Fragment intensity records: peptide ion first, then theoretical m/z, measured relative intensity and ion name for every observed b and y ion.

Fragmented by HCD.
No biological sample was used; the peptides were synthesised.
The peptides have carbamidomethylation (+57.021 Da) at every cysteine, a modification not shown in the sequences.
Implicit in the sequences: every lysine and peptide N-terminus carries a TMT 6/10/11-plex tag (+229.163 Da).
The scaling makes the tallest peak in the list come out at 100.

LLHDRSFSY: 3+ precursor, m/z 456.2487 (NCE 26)
182.0812 48% (y(1)+)
269.1132 15% (y(2)+)
297.2023 7% (b(3)++)
343.2543 14% (b(1)+)
354.7157 5% (b(4)++)
432.7663 7% (b(5)++)
456.3383 30% (b(2)+)
476.2823 11% (b(6)++)
549.8165 56% (b(7)++)
593.3325 100% (b(8)++)
659.3148 7% (y(5)+)
708.4242 6% (b(4)+)
774.3417 30% (y(6)+)
911.4006 3% (y(7)+)

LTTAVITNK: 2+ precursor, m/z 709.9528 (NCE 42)
343.2543 85% (b(1)+)
376.2757 50% (y(1)+)
444.3019 47% (b(2)+)
490.3187 41% (y(2)+)
545.3496 54% (b(3)+)
591.3663 62% (y(3)+)
616.3867 100% (b(4)+)
704.4504 40% (y(4)+)
715.4551 77% (b(5)+)
803.5188 14% (y(5)+)
828.5392 20% (b(6)+)
874.5559 10% (y(6)+)
929.5869 6% (b(7)+)
975.6036 8% (y(7)+)
1043.6299 2% (b(8)+)
1076.6512 10% (y(8)+)

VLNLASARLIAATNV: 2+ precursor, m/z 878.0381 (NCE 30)
232.1292 16% (y(2)+)
329.2386 98% (b(1)+)
333.1768 12% (y(3)+)
404.2140 6% (y(4)+)
442.3227 47% (b(2)+)
475.2511 8% (y(5)+)
527.8322 16% (b(8)++)
556.3656 36% (b(3)+)
584.3742 10% (b(9)++)
640.9162 29% (b(10)++)
669.4497 28% (b(4)+)
676.4348 30% (b(11)++)
711.9533 45% (b(12)++)
740.4868 37% (b(5)+)
762.4772 60% (b(13)++)
819.4987 100% (b(14)++)
827.5188 13% (b(6)+)
857.5203 10% (y(8)+)
898.5559 7% (b(7)+)
928.5574 8% (y(9)+)
1015.5895 21% (y(10)+)
1086.6266 30% (y(11)+)
1167.7411 3% (b(9)+)
1199.7107 17% (y(12)+)
1280.8252 10% (b(10)+)
1313.7535 35% (y(13)+)
1351.8623 4% (b(11)+)
1422.8994 9% (b(12)+)
1426.8376 49% (y(14)+)
1523.9470 4% (b(13)+)

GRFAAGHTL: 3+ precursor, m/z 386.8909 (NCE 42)
132.1019 53% (y(1)+)
222.1500 77% (b(2)++)
233.1496 20% (y(2)+)
287.1917 20% (b(1)+)
295.6842 19% (b(3)++)
331.2028 30% (b(4)++)
366.7213 38% (b(5)++)
395.2321 100% (b(6)++)
443.2928 12% (b(2)+)
463.7615 3% (b(7)++)
590.3612 7% (b(3)+)
661.3983 13% (b(4)+)
732.4354 11% (b(5)+)
789.4569 22% (b(6)+)

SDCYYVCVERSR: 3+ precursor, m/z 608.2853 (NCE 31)
175.1190 33% (y(1)+)
209.6297 67% (y(3)++)
262.1510 10% (y(2)+)
274.1510 2% (y(4)++)
317.2022 4% (b(1)+)
323.6852 9% (y(5)++)
403.7005 14% (y(6)++)
418.2521 5% (y(3)+)
432.2292 42% (b(2)+)
453.2347 9% (y(7)++)
534.7664 7% (y(8)++)
547.2947 7% (y(4)+)
592.2598 56% (b(3)+)
616.2980 7% (y(9)++)
646.3631 10% (y(5)+)
696.3134 70% (y(10)++)
753.8268 11% (y(11)++)
755.3232 100% (b(4)+)
781.3525 15% (b(10)++)
806.3937 24% (y(6)+)
824.8685 25% (b(11)++)
905.4622 9% (y(7)+)
918.3865 65% (b(5)+)
1017.4549 25% (b(6)+)
1068.5255 3% (y(8)+)
1177.4856 6% (b(7)+)
1276.5540 2% (b(8)+)
1405.5966 13% (b(9)+)

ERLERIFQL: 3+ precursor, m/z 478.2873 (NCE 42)
132.1019 100% (y(1)+)
258.1606 93% (b(2)++)
260.1605 7% (y(2)+)
314.7026 13% (b(3)++)
359.2128 40% (b(1)+)
379.2239 87% (b(4)++)
407.2289 13% (y(3)+)
457.2745 67% (b(5)++)
513.8165 13% (b(6)++)
515.3139 7% (b(2)+)
537.8246 13% (y(8)++)
587.3507 87% (b(7)++)
651.3800 7% (b(8)++)
676.4141 13% (y(5)+)
757.4406 20% (b(4)+)
805.4567 27% (y(6)+)
918.5407 13% (y(7)+)

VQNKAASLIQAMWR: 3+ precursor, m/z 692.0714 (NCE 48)
175.1190 100% (y(1)+)
329.2386 52% (b(1)+)
361.1983 18% (y(2)+)
457.2972 29% (b(2)+)
464.8026 24% (b(4)++)
492.2387 8% (y(3)+)
500.3212 30% (b(5)++)
535.8398 37% (b(6)++)
563.2759 14% (y(4)+)
571.3401 17% (b(3)+)
579.3558 86% (b(7)++)
635.8978 43% (b(8)++)
691.3344 10% (y(5)+)
692.4398 17% (b(9)++)
752.4370 3% (y(11)++)
756.4691 11% (b(10)++)
804.4185 9% (y(6)+)
917.5026 5% (y(7)+)
928.5980 3% (b(4)+)
1004.5346 8% (y(8)+)
1075.5717 10% (y(9)+)
1146.6088 9% (y(10)+)